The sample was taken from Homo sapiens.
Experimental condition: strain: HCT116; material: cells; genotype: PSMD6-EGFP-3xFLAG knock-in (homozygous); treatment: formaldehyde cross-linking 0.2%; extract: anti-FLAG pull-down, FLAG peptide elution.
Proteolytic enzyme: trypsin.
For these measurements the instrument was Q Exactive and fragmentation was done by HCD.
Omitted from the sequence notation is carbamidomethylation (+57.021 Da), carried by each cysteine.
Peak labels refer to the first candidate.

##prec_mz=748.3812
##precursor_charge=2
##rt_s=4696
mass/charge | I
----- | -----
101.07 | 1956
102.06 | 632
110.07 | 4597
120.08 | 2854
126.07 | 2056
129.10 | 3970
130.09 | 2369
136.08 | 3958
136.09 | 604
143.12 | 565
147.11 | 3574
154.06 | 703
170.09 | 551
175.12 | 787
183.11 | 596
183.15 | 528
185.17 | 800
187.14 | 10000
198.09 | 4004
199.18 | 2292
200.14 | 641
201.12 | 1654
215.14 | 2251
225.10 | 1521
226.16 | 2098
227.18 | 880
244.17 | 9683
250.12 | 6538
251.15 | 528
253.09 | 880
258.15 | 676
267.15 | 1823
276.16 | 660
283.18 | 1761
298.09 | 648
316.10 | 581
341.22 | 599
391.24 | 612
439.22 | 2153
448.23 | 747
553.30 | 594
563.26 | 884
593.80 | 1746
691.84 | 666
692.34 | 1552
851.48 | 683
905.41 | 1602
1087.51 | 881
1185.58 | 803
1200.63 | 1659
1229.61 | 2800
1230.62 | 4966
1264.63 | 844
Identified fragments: 110.07 immonium H; 120.08 immonium F; 129.10 y1-H2O; 130.09 y1-NH3; 147.11 y1; 170.09 a2; 198.09 b2; 226.16 y2-H2O; 244.17 y2; 283.18 a3; 391.24 y3; 448.23 b4; 563.26 b5; 905.41 b8; 1087.51 b10-H2O; 1185.58 y10
What it could be:
* (+26.02)-NGIHDLDNISFPK: 85%
Error: +0.8 ppm; Matched intensity: 39%; Bond coverage: 8 of 12; Protein match: Proteasome subunit beta type-2 (PSMB2, P49721); Protein positions: 186-198; Protein's organism: Homo sapiens; Observed mass: 1494.748 Da; Order not fixed by the main ion series: N1-G2, L6-N8, I9-S10